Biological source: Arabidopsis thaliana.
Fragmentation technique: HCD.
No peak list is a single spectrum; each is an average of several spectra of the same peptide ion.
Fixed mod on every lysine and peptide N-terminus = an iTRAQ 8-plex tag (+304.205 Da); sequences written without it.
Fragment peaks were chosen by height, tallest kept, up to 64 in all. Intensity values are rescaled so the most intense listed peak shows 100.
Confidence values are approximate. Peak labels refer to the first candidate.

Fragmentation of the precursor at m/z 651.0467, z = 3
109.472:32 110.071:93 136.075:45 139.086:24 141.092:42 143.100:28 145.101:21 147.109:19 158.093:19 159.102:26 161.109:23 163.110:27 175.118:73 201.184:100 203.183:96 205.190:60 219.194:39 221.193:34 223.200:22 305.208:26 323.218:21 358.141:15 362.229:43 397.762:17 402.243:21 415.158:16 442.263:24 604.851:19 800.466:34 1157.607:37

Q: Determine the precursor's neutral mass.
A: 1950.118 Da, the result of (m/z minus 1.00728) times 3.

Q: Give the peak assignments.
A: 175.118 y1 | 402.243 y3 | 800.466 y7 | 1157.607 y10 | 362.229 b1 | 397.762 b2++ | 604.851 b6++ | 158.093 y1-NH3 | 358.141 int(PME) | 415.158 int(PMEG) | 305.208 whole tag

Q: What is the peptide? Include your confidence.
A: GKPMEGIVEQVR (prob. 0.99)

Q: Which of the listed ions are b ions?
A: b1, b2 and b6.